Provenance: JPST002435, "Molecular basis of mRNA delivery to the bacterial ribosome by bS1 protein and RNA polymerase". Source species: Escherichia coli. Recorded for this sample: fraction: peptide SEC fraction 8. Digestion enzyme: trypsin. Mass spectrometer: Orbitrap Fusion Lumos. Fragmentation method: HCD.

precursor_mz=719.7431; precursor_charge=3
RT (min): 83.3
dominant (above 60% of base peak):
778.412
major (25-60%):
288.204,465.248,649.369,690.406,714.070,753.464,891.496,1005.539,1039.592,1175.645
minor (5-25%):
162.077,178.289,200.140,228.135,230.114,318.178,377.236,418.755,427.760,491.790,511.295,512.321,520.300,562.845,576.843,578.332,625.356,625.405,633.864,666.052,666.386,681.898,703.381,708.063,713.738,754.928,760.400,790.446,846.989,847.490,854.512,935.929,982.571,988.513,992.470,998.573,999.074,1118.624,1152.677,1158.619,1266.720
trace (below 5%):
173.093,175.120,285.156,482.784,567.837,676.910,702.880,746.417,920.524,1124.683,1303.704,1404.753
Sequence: LREILQTQGLNIEALFRE[Methyl]
Posterior probability: 0.90
Modified residues: methylation on E18; Chemical formula: C96H161N27O29; Monoisotopic mass: 2156.1954 Da; Precursor mass error: +5.6 ppm; Share of listed intensity explained: 88%; Cleavages seen: 14 of 17; Source protein: RNA polymerase sigma factor RpoS (rpoS, P13445); Residues: 313-330
Peaks accounted for:
162.08: y1
318.18: y2
465.25: y3
578.33: y4
649.37: y5
778.41: y6
891.50: y7
1005.54: y8
1118.62: y9
1175.65: y10
1303.70: y11
1404.75: y12
702.88: y12²⁺
512.32: b4
625.41: b5
753.46: b6
377.24: b6²⁺
854.51: b7
427.76: b7²⁺
982.57: b8
491.79: b8²⁺
1039.59: b9
520.30: b9²⁺
1152.68: b10
576.84: b10²⁺
1266.72: b11
633.86: b11²⁺
690.41: b12²⁺
754.93: b13²⁺
790.45: b14²⁺
846.99: b15²⁺
920.52: b16²⁺
998.57: b17²⁺
760.40: y6-H2O
988.51: y8-NH3
1158.62: y10-NH3
418.76: b7-H2O²⁺
482.78: b8-H2O²⁺
511.30: b9-H2O²⁺
567.84: b10-H2O²⁺
625.36: b11-NH3²⁺
681.90: b12-NH3²⁺
746.42: b13-NH3²⁺
1124.68: a10
713.74: parent-H2O³⁺
714.07: parent-NH3³⁺
200.14: int LN-CO
228.14: int LN
230.11: int QT
285.16: int GLN
703.38: y12²⁺ 13C
847.49: b15²⁺ 13C
999.07: b17²⁺ 13C